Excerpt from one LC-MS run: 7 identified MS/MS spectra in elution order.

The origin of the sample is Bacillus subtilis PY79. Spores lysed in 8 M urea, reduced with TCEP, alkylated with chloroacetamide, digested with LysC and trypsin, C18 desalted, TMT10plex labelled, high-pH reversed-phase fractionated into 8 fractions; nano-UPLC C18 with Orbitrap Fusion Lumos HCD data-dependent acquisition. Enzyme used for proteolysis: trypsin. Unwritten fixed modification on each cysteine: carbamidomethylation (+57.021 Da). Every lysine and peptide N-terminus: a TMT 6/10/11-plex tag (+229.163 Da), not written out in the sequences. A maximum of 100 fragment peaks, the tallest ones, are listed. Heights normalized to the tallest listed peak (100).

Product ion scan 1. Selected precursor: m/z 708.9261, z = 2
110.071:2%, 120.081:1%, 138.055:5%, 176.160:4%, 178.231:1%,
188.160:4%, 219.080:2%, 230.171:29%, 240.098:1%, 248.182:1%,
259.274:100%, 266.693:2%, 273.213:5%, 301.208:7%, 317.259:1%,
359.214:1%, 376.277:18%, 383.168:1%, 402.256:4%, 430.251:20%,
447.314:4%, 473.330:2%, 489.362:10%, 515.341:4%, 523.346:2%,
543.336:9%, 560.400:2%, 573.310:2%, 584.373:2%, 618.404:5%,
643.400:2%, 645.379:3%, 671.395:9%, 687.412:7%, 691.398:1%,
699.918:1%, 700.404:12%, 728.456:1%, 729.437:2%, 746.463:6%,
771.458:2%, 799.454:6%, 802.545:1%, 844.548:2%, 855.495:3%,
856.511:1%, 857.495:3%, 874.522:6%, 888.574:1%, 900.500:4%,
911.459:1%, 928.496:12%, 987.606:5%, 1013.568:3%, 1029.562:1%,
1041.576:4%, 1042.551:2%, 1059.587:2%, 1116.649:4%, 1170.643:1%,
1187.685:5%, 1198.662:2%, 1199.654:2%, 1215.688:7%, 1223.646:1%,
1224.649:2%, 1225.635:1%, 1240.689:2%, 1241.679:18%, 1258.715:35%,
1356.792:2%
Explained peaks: 376.277 y1, 489.362 y2, 618.404 y3, 746.463 y4, 874.522 y5, 987.606 y6, 1116.649 y7, 301.208 b1, 430.251 b2, 543.336 b3, 671.395 b4, 799.454 b5, 928.496 b6, 1041.576 b7, 728.456 y4-H2O, 729.437 y4-NH3, 856.511 y5-H2O, 857.495 y5-NH3, 273.213 a1, 402.256 a2, 515.341 a3, 643.400 a4, 771.458 a5, 900.500 a6, 699.918 p-H2O 2+, 230.171 whole tag
Top hit: AEIQQELK
Match probability: 0.99
Share of listed intensity explained: 41% | Bonds covered: 7 of 7 | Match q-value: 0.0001 | Protein match: Regulatory protein RapC (rapC, P94415) | Protein positions: 35-42 | Precursor neutral mass: 1415.838 Da | Order taken from the database: none

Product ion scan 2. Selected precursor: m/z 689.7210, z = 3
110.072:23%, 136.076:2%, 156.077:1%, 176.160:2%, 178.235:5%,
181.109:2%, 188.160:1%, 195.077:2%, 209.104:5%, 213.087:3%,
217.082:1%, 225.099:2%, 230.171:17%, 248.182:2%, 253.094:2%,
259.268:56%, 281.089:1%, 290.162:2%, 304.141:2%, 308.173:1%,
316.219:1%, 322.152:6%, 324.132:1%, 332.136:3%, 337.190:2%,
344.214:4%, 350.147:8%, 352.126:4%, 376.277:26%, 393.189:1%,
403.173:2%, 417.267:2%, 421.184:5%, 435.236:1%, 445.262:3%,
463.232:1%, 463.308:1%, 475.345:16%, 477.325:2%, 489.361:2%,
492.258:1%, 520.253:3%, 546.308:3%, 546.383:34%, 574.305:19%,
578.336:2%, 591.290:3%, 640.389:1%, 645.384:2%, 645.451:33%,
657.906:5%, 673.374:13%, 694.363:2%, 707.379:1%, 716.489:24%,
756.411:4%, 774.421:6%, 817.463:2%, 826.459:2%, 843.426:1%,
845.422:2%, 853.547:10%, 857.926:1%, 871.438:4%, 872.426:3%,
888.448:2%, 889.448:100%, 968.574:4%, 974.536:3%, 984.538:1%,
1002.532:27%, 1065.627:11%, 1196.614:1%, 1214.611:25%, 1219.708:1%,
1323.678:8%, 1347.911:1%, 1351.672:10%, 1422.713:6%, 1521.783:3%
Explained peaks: 376.277 y1, 475.345 y2, 546.383 y3, 645.451 y4, 716.489 y5, 853.547 y6, 968.574 y7, 1065.627 y8, 344.214 b1, 445.262 b2, 574.305 b3, 673.374 b4, 774.421 b5, 889.448 b6, 1002.532 b7, 1214.611 b9, 1351.672 b10, 1422.713 b11, 1521.783 b12, 756.411 b5-H2O, 871.438 b6-H2O, 872.426 b6-NH3, 316.219 a1, 417.267 a2, 546.308 a3, 974.536 a7, 1323.678 a10, 181.109 int(HA-CO), 209.104 int(HA), 213.087 int(PD), 217.082 int(TD), 225.099 int(DH-CO), 253.094 int(DH), 308.173 int(HAV), 324.132 int(DHA), 350.147 int(PDH), 421.184 int(PDHA), 463.232 int(IPDH), 520.253 int(PDHAV), 591.290 int(PDHAVA), 110.072 imm H, 230.171 whole tag
Top hit: NTEVTDIPDHAVAVK
Match probability: 0.99
Share of listed intensity explained: 79% | Bonds covered: 14 of 14 | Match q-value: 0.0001 | Protein match: Acetate kinase (ackA, P37877) | Protein positions: 51-65 | Precursor neutral mass: 2066.141 Da | Order taken from the database: none

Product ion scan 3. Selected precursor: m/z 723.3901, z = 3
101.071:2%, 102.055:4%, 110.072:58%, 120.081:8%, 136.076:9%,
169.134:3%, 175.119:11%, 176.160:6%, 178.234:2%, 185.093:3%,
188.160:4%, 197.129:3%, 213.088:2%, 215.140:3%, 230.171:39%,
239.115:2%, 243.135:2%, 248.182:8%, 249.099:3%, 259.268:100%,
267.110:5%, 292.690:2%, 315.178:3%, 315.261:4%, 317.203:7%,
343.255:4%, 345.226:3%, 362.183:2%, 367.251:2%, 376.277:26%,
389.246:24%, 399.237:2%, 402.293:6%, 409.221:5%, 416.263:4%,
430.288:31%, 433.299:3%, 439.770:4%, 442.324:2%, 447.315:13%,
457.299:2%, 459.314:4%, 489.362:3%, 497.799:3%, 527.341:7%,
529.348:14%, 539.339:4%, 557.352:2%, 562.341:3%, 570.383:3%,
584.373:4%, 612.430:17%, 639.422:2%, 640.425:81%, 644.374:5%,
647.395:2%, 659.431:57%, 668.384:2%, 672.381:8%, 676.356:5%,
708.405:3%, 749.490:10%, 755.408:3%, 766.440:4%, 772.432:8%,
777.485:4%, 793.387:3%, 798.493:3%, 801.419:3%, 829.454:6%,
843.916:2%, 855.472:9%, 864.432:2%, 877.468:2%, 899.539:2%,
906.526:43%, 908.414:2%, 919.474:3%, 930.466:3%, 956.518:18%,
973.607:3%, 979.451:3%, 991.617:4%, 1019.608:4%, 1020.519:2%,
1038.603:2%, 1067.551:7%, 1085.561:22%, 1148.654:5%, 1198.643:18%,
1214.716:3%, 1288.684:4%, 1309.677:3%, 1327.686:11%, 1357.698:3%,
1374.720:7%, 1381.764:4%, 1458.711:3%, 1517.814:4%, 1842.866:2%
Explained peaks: 175.119 y1, 345.226 y3, 416.263 y4, 529.348 y5, 644.374 y6, 772.432 y7, 919.474 y8, 1020.519 y9, 317.203 b1, 430.288 b2, 527.341 b3, 640.425 b4, 777.485 b5, 389.246 b5 2+, 906.526 b6, 1019.608 b7, 1148.654 b8, 399.237 y4-NH3, 755.408 y7-NH3, 855.472 y8-CH4SO, 956.518 y9-CH4SO, 1085.561 y10-CH4SO, 1198.643 y11-CH4SO, 1327.686 y12-CH4SO, 402.293 a2, 612.430 a4, 749.490 a5, 991.617 a7, 101.071 imm Q, 102.055 imm E, 110.072 imm H, 230.171 whole tag
Top hit: SIPLHEIETM[Oxidation]QDIAGLR
Match probability: 0.99
Share of listed intensity explained: 53% | Bonds covered: 15 of 16 | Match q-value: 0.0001 | Protein match: GTP pyrophosphokinase YjbM (yjbM, O31611) | Protein positions: 61-77 | Precursor neutral mass: 2167.148 Da | Order taken from the database: G15-L16

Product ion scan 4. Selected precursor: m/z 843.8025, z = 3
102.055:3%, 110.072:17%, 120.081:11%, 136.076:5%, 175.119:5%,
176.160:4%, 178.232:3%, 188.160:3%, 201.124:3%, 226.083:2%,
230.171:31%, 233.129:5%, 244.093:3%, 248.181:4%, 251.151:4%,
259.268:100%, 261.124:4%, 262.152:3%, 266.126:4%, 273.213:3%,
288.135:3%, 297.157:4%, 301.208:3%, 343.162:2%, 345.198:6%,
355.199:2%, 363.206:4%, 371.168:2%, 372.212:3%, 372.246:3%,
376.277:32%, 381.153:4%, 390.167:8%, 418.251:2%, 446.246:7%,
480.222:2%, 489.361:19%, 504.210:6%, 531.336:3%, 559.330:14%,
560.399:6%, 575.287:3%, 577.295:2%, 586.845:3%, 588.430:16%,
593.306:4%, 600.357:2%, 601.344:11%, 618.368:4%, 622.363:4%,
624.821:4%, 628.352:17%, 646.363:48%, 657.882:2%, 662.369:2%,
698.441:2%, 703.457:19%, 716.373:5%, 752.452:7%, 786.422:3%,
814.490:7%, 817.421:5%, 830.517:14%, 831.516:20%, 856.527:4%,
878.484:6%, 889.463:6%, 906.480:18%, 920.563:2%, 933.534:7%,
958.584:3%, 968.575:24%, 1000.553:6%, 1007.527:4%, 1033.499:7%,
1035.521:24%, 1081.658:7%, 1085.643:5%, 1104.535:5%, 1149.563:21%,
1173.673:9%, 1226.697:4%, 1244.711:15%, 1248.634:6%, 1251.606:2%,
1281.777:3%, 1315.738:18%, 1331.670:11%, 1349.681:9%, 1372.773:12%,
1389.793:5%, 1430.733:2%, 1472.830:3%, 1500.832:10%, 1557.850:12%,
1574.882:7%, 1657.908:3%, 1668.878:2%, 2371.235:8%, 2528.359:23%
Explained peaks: 376.277 y1, 489.361 y2, 588.430 y3, 703.457 y4, 831.516 y5, 968.575 y6, 1081.658 y7, 1281.777 y9, 345.198 b1, 446.246 b2, 559.330 b3, 646.363 b4, 906.480 b6, 1035.521 b7, 1149.563 b8, 1248.634 b9, 1349.681 b10, 814.490 y5-NH3, 628.352 b4-H2O, 1331.670 b10-H2O, 1430.733 b11-H2O, 418.251 a2, 531.336 a3, 618.368 a4, 878.484 a6, 1007.527 a7, 201.124 int(LS), 226.083 int(EN-H2O), 233.129 int(PY-CO), 244.093 int(EN), 251.151 int(IH), 261.124 int(PY), 266.126 int(HQ), 343.162 int(ENV), 381.153 int(HQD), 390.167 int(PYE), 480.222 int(HQDV), 504.210 int(PYEN), 102.055 imm E, 110.072 imm H, 136.076 imm Y, 230.171 whole tag
Top hit: DTLSPYENVTVIHQDVLK
Match probability: 0.99
Share of listed intensity explained: 52% | Bonds covered: 16 of 17 | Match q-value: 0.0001 | Protein match: Ribosomal RNA small subunit methyltransferase A (rsmA, P37468) | Protein positions: 88-105 | Precursor neutral mass: 2528.386 Da | Order taken from the database: P5-Y6
Another precursor seems to contribute: KQNQQSAAGQGQFGTEFASETDAQQVR/4 at m/z 843.17, with 175.119 y1, 601.344 y5, 716.373 y6, 817.421 y7, 1033.499 y9, 1085.643 b5, 1104.535 y10, 1251.606 y11

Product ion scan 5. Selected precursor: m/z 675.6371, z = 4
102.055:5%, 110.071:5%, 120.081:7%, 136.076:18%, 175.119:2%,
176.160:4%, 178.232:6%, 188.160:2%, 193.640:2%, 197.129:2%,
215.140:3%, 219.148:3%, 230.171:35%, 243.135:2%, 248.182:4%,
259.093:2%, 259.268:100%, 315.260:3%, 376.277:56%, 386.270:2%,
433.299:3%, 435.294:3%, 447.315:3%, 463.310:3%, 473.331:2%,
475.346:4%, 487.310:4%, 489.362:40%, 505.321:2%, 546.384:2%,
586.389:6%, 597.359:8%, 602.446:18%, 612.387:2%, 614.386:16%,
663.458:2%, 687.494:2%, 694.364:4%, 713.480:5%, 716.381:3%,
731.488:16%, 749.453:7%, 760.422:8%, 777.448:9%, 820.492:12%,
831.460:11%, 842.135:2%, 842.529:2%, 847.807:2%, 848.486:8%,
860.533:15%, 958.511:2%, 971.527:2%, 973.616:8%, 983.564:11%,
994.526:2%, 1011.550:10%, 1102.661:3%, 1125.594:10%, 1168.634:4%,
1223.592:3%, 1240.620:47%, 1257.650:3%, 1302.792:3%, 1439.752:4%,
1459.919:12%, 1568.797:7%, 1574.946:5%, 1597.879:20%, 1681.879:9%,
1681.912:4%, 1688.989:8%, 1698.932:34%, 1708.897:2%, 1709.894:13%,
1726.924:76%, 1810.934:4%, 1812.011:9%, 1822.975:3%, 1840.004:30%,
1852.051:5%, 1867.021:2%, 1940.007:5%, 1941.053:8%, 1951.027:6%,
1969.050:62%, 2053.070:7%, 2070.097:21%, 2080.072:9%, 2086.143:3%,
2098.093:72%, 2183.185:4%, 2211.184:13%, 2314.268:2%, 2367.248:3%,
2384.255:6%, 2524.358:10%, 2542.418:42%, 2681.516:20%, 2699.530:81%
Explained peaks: 376.277 y1, 489.362 y2, 602.446 y3, 731.488 y4, 860.533 y5, 973.616 y6, 487.310 y6 2+, 1102.661 y7, 1459.919 y8, 1574.946 y9, 1688.989 y10, 1852.051 y11, 2086.143 y13, 2314.268 y15, 386.270 b1, 193.640 b1 2+, 614.386 b3, 777.448 b4, 848.486 b5, 1011.550 b6, 1125.594 b7, 1240.620 b8, 1597.879 b9, 1726.924 b10, 1840.004 b11, 1969.050 b12, 2098.093 b13, 2211.184 b14, 713.480 y4-H2O, 842.529 y5-H2O, 597.359 b3-NH3, 760.422 b4-NH3, 831.460 b5-NH3, 994.526 b6-NH3, 1223.592 b8-NH3, 1708.897 b10-H2O, 1709.894 b10-NH3, 1822.975 b11-NH3, 1951.027 b12-H2O, 2080.072 b13-H2O, 586.389 a3, 749.453 a4, 820.492 a5, 1698.932 a10, 1812.011 a11, 1941.053 a12, 2070.097 a13, 2183.185 a14, 2699.530 p, 215.140 int(EL-CO), 243.135 int(EL), 259.093 int(EE), 716.381 int(NDKE), 102.055 imm E, 136.076 imm Y, 230.171 whole tag
Top hit: RVEYAYNDKELEELLK
Match probability: 0.99
Share of listed intensity explained: 73% | Bonds covered: 14 of 15 | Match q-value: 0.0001 | Protein match: DNA gyrase subunit B (gyrB, P05652) | Protein positions: 545-560 | Precursor neutral mass: 2698.519 Da | Order taken from the database: V2-E3

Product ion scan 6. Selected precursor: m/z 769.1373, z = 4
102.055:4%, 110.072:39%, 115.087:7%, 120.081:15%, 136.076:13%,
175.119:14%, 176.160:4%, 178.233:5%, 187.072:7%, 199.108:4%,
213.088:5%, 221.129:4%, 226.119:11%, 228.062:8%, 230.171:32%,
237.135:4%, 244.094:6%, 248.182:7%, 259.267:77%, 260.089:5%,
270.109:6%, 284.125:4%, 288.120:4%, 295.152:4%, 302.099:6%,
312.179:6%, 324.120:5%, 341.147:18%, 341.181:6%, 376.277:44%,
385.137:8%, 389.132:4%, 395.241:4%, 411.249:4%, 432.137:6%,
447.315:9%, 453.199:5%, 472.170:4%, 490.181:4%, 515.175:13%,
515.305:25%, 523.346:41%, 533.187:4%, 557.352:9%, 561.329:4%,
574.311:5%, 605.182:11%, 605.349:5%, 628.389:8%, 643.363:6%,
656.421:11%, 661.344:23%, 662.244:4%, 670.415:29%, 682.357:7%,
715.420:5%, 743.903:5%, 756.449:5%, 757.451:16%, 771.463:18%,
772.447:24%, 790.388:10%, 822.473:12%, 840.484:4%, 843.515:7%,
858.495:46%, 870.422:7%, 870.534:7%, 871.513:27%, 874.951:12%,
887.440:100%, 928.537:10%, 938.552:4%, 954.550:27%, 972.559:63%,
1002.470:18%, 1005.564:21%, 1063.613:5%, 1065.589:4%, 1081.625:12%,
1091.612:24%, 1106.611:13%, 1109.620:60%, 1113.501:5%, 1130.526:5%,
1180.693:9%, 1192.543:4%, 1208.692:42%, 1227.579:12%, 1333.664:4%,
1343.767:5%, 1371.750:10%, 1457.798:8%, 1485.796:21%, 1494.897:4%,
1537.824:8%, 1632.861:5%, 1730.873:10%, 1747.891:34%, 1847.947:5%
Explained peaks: 175.119 y1, 312.179 y2, 411.249 y3, 574.311 y4, 661.344 y5, 790.388 y6, 887.440 y7, 1002.470 y8, 1130.526 y9, 1227.579 y10, 515.305 b3, 628.389 b4, 715.420 b5, 772.447 b6, 871.513 b7, 972.559 b8, 1109.620 b9, 1208.692 b10, 1371.750 b11, 1485.796 b12, 1632.861 b13, 1747.891 b14, 295.152 y2-NH3, 870.422 y7-NH3, 1113.501 y9-NH3, 954.550 b8-H2O, 1091.612 b9-H2O, 1730.873 b14-NH3, 843.515 a7, 1081.625 a9, 1180.693 a10, 1457.798 a12, 213.088 int(DP), 226.119 int(PQ), 237.135 int(HV), 244.094 int(QD), 341.147 int(PQD), 102.055 imm E, 110.072 imm H, 120.081 imm F, 136.076 imm Y, 230.171 whole tag
Top hit: GLDISGVTHVYNFDVPQDPESYVHR
Match probability: 0.99
Share of listed intensity explained: 56% | Bonds covered: 22 of 24 | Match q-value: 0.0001 | Protein match: DEAD-box ATP-dependent RNA helicase CshA (cshA, P96614) | Protein positions: 304-328 | Precursor neutral mass: 3072.520 Da | Order taken from the database: G1-D3

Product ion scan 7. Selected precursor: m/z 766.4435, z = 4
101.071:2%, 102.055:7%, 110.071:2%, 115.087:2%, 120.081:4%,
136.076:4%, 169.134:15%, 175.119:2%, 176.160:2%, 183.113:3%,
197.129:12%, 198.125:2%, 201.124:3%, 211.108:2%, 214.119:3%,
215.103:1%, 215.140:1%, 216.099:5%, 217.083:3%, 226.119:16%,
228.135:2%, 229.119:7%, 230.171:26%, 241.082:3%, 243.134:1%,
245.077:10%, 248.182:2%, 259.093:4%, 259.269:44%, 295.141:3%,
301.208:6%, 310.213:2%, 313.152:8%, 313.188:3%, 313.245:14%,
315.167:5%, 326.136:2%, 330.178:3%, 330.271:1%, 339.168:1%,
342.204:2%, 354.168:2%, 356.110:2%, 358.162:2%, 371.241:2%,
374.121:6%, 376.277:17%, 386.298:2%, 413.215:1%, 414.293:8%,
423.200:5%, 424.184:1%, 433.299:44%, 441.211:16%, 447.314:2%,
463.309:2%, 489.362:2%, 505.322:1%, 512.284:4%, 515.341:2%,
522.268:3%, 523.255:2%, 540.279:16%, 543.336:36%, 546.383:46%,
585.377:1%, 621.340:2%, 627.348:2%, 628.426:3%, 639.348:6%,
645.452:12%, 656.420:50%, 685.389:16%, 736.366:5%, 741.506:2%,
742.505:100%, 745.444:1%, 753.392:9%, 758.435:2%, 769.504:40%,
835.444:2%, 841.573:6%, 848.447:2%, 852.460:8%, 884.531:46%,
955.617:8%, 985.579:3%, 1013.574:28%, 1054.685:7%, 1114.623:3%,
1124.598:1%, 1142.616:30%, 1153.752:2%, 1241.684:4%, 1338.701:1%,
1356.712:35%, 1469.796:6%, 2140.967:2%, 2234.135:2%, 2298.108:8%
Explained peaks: 376.277 y1, 433.299 y2, 546.383 y3, 645.452 y4, 742.505 y5, 841.573 y6, 955.617 y7, 1054.685 y8, 1153.752 y9, 301.208 b1, 414.293 b2, 543.336 b3, 656.420 b4, 769.504 b5, 884.531 b6, 1013.574 b7, 1142.616 b8, 1241.684 b9, 1356.712 b10, 1469.796 b11, 628.426 y4-NH3, 1124.598 b8-H2O, 1338.701 b10-H2O, 386.298 a2, 515.341 a3, 741.506 a5, 985.579 a7, 1114.623 a8, 169.134 int(VP-CO), 197.129 int(VP), 198.125 int(PQ-CO), 201.124 int(LD-CO), 214.119 int(VN), 215.103 int(VD), 215.140 int(IE-CO), 216.099 int(QS), 217.083 int(DE-CO), 226.119 int(PQ), 228.135 int(QV), 229.119 int(LD), 241.082 int(EE-H2O), 243.134 int(IE), 245.077 int(DE), 259.093 int(EE), 295.141 int(PQS-H2O), 310.213 int(PVI), 313.152 int(PQS), 313.188 int(VVN), 315.167 int(SQV), 342.204 int(ILD), 356.110 int(DEE-H2O), 358.162 int(LDE), 374.121 int(DEE), 441.211 int(PQSQ), 540.279 int(PQSQV), 639.348 int(PQSQVV), 101.071 imm Q, 102.055 imm E, 230.171 whole tag
Top hit: AIEILDEEVDIPQSQVVNVPVIGK
Match probability: 0.99
Share of listed intensity explained: 81% | Bonds covered: 20 of 23 | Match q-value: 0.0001 | Protein match: LexA repressor (lexA, P31080) | Protein positions: 65-88 | Precursor neutral mass: 3061.745 Da | Order taken from the database: P12-Q15